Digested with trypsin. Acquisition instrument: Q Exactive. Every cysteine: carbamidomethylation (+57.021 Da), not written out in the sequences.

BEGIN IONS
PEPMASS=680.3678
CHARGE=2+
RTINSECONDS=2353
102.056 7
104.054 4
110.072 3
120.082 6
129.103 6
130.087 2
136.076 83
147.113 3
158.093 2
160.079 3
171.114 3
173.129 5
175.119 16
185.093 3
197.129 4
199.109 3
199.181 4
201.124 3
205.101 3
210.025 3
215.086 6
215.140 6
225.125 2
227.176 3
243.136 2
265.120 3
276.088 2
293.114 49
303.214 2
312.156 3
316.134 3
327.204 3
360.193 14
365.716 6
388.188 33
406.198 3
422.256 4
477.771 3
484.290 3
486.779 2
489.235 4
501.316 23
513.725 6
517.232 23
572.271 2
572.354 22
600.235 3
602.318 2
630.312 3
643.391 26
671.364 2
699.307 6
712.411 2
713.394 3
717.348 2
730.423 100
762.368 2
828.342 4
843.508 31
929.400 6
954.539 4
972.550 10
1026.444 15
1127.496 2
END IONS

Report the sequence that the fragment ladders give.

Converting the precursor at m/z 680.3678 (2+) to neutral mass gives 1358.721 Da.

y series, read from the C-terminus, starting from water plus a proton (19.018):
y1 175.119: +156.101 = R
y2 303.214: +128.095 = K
y4 501.316: +198.102 = a gap consistent with P + T
y5 572.354: +71.038 = A
y6 643.391: +71.037 = A
y7 730.423: +87.032 = S
y8 843.508: +113.085 = L/I
y9 972.550: +129.042 = E
The gap from the last y ion to the whole peptide (MH+) is 387.18, which corresponds to a gap, not read here

The b ions, taken from the N-terminus, build up from a proton (1.007):
b? 225.125: +224.118 = a gap, not read here
b? 388.188: +163.063 = Y
b? 517.232: +129.044 = E
b? 630.312: +113.080 = L/I
b? 717.348: +87.036 = S

So far the sequence reads <gap 224.118>YELSAA<gap 198.102>KR, with masses in place of the unread parts. L is written for L/I.

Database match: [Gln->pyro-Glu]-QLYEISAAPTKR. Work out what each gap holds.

- [Gln->pyro-Glu]-QL: calculated 224.116, observed 224.118
- PT: calculated 198.100, observed 198.102
The whole peptide comes to 1358.719 Da, against 1358.721 measured.

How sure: almost certain
Assigned peaks:
immonium E	102.056
immonium Y	136.076
y1-17	158.093
internal-PT-28	171.114
internal-IS-28	173.129
y1	175.119
a2	197.129
internal-PT	199.109
internal-IS	201.124
internal-EI-28	215.140
b2	225.125
internal-EI	243.136
internal-YE-28	265.120
internal-YE	293.114
y2	303.214
internal-PTK	327.204
a3	360.193
y7^2	365.716
b3	388.188
internal-LYE	406.198
y8^2	422.256
y9-18^2	477.771
y4-17	484.290
y9^2	486.779
a4	489.235
y4	501.316
b4	517.232
y5	572.354
a5	602.318
b5	630.312
y6	643.391
parent-18^2	671.364
y7-18	712.411
y7-17	713.394
b6	717.348
y7	730.423
y8	843.508
y9-18	954.539
y9	972.550